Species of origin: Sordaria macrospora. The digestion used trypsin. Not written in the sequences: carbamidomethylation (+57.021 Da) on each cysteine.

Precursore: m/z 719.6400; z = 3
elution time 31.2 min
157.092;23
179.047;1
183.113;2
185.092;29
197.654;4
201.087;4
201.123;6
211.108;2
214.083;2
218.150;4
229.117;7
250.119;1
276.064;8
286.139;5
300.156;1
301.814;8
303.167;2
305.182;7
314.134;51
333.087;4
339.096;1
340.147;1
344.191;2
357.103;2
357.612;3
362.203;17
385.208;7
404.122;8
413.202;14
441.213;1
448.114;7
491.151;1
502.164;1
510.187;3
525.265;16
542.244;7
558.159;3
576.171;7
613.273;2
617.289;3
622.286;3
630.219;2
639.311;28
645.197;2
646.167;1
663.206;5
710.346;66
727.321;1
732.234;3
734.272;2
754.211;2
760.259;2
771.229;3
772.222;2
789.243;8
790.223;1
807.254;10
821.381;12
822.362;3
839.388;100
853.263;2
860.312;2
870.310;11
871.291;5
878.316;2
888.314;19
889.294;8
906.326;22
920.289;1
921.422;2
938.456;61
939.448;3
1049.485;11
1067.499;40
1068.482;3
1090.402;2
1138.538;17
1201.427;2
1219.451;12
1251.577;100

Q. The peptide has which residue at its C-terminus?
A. Residue: lysine (K).

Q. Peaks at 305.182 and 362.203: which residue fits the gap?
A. Gap of 57.021 observed, consistent with residue mass 57.021 for glycine (G).

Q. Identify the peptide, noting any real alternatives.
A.
1. GDCDQSSGVP[Oxidation]AEVEANYGSAK, 90%

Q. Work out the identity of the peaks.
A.
m/z 185.092: int P[Oxidation]A
m/z 201.087: int AE
m/z 201.123: y2-NH3
m/z 211.108: int EV-H2O
m/z 218.150: y2
m/z 229.117: int EV
m/z 276.064: int DC
m/z 300.156: int AEV
m/z 305.182: y3
m/z 314.134: int P[Oxidation]AE
m/z 333.087: b3
m/z 344.191: y4-H2O
m/z 362.203: y4
m/z 404.122: int CDQ
m/z 413.202: int VP[Oxidation]AE
m/z 448.114: b4
m/z 491.151: int CDQS
m/z 525.265: y5
m/z 542.244: int P[Oxidation]AEVE
m/z 558.159: b5-H2O
m/z 576.171: b5
m/z 617.289: y12-H2O(2+)
m/z 622.286: y6-NH3
m/z 639.311: y6
m/z 645.197: b6-H2O
m/z 663.206: b6
m/z 710.346: y7
m/z 789.243: b8-H2O
m/z 790.223: b8-NH3
m/z 807.254: b8
m/z 821.381: y8-H2O
m/z 822.362: y8-NH3
m/z 839.388: y8
m/z 888.314: b9-H2O
m/z 889.294: b9-NH3
m/z 906.326: b9
m/z 921.422: y9-NH3
m/z 938.456: y9
m/z 1049.485: y10-H2O
m/z 1067.499: y10
m/z 1090.402: b11
m/z 1138.538: y11
m/z 1219.451: b12
m/z 1251.577: y12